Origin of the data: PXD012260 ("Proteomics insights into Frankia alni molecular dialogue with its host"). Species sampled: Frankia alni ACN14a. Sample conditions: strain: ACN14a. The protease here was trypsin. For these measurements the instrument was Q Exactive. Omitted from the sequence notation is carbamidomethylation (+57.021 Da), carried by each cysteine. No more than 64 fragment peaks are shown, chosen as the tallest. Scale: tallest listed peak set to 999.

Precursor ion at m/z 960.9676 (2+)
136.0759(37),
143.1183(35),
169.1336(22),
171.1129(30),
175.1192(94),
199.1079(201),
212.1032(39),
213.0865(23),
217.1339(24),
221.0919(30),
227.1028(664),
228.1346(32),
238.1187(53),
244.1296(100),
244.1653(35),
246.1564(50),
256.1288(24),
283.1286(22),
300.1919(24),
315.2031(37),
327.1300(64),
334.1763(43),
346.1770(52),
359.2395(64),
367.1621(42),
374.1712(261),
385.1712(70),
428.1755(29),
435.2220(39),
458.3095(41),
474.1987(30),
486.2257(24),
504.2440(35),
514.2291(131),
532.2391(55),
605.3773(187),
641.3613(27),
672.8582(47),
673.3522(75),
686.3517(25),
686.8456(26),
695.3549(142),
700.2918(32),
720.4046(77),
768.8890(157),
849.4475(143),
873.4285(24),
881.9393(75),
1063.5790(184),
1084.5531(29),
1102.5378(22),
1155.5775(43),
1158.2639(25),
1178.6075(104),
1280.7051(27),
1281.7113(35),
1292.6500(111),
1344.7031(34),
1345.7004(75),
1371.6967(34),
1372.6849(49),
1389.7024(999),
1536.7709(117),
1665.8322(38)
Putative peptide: GTPEFPNDTIEDFVIAR
Probability correct: 0.99
Modified residues: none
Elemental formula: C86H129N21O29
Precursor error: -3.0 ppm
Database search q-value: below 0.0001
Protein match: Glutamate--tRNA ligase (gltX, Q0RF57)
Location: 156-172
Neutral mass: 1919.921 Da
Ion assignments: 1389.7024 [y12] | 227.1028 [internal PE] | 374.1712 [internal PEF] | 199.1079 [internal TP] | 605.3773 [y5] | 1063.5790 [y9] | 768.8890 [y13++] | 849.4475 [y7] | 695.3549 [y12++] | 514.2291 [b5-H2O] | 1536.7709 [y13] | 1292.6500 [y11] | 1178.6075 [y10] | 175.1192 [y1] | 720.4046 [y6] | 881.9393 [y15++] | 385.1712 [b4] | 327.1300 [internal PND] | 359.2395 [y3] | 532.2391 [b5] | 238.1187 [b3-H2O] | 246.1564 [y2] | 1372.6849 [y12-NH3] | 367.1621 [b4-H2O] | 458.3095 [y4] | 212.1032 [internal PN] | 504.2440 [a5] | 1371.6967 [y12-H2O] | 228.1346 [a3] | 700.2918 [internal PEFPND] | 474.1987 [internal FPND] | 171.1129 [internal TP-CO] | 428.1755 [internal PNDT] | 686.8456 [y12-NH3++] | 686.3517 [y12-H2O++] | 873.4285 [y15-NH3++] | 256.1288 [b3]